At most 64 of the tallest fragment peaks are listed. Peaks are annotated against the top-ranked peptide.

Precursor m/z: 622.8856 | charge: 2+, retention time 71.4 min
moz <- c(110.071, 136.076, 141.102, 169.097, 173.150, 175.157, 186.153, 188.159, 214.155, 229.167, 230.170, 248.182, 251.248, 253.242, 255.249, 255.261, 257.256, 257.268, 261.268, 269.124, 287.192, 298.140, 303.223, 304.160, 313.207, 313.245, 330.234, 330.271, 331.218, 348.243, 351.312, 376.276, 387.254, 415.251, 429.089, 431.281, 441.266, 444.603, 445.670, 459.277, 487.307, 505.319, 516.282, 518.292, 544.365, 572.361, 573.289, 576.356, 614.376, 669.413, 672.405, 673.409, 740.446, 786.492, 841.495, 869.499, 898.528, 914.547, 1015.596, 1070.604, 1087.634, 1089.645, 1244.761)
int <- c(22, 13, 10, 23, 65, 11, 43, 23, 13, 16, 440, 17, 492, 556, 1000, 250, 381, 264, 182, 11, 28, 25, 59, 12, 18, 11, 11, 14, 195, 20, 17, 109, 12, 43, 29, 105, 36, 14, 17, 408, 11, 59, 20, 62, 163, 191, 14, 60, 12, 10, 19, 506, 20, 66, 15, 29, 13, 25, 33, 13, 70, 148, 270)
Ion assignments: 331.22 y_2, 459.28 b_3, 572.36 b_4, 673.41 b_5, 786.49 b_6, 914.55 b_7, 313.21 y_2-H2O, 441.27 b_3-H2O, 431.28 a_3, 544.37 a_4, 614.38 parent-NH3^2, 1244.76 parent, 230.17 cleaved tag
Possible peptides:
1. [TMT6plex]-ASAITIQRR (0.45)

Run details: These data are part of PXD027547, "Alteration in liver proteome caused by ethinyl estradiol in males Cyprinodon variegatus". Sample organism: Cyprinodon variegatus. Sample conditions: run type: fraction series; material: liver; sex: male; TMT mix: 5 ethinyl estradiol 100 ng/L pools and 5 solvent control (DMSO) pools; time: 7 days exposure. Enzymatic digestion was performed using trypsin. Source instrument: LTQ Orbitrap Elite.